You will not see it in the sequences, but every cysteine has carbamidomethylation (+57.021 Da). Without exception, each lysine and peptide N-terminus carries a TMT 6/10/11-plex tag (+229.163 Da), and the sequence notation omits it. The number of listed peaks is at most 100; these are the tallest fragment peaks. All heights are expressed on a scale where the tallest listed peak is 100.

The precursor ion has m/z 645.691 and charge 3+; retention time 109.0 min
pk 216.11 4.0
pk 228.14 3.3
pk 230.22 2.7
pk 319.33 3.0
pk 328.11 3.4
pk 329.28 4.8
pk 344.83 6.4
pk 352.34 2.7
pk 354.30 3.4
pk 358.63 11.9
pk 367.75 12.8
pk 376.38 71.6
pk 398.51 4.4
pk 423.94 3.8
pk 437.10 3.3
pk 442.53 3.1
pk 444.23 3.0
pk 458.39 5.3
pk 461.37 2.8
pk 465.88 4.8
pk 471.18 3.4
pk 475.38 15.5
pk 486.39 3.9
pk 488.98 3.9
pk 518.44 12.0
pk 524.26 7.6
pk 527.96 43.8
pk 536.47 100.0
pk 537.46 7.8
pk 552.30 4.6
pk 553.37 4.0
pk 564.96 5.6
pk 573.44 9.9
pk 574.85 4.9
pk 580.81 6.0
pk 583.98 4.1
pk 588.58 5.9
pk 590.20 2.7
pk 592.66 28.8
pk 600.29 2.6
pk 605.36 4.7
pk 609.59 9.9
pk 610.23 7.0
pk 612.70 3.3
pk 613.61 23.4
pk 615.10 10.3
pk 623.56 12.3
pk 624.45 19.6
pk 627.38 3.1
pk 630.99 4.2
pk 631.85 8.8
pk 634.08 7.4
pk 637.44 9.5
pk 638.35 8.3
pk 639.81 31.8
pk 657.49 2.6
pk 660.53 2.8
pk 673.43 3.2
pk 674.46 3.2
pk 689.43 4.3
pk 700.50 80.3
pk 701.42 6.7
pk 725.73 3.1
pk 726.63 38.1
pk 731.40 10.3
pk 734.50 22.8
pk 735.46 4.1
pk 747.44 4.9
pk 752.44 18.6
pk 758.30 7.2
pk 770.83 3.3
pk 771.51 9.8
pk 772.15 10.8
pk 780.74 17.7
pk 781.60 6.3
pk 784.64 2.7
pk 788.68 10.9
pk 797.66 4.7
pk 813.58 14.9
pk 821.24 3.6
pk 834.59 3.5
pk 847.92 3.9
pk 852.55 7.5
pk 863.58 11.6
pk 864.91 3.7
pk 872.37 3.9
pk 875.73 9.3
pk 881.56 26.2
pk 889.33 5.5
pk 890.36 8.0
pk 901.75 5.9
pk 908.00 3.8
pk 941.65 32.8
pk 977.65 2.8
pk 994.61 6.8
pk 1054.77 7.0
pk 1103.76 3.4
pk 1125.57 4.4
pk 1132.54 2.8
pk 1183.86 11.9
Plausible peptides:
* VQGVISQLEDTCK 99%
PTMs: only the fixed ones
Calculated monoisotopic mass: 1934.0549 Da
Bonds covered: 10 of 12
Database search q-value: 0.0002
From protein: Tripartite motif-containing 55 (Trim55, G3X8Y1)
Location: 186-198
Taxon: Mus musculus
Marked peaks: 329.28 b_1, 376.38 y_1, 518.44 y_2-H2O, 527.96 b_8 2+, 536.47 y_2, 537.46 y_2 iso1, 592.66 b_9 2+, 613.61 b_4, 637.44 y_3, 639.81 precursor-H2O 3+, 700.50 b_11 2+, 726.63 b_5, 734.50 y_4-H2O, 752.44 y_4, 771.51 b_12-H2O 2+, 780.74 b_12 2+, 813.58 b_6, 863.58 y_5-H2O, 881.56 y_5, 941.65 b_7, 994.61 y_6, 1054.77 b_8, 1183.86 b_9

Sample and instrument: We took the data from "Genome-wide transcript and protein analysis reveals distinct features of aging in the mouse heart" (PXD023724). The material is from Mus musculus. Conditions of this sample: strain: Diversity Outbred; material: heart; mixed in run: 10 mice of ages 6, 12 and 18 months, both sexes. Enzyme: trypsin. MS/MS on Orbitrap Fusion, fragmentation by CID. Low-resolution MS/MS; allow 0.5 m/z on fragment masses.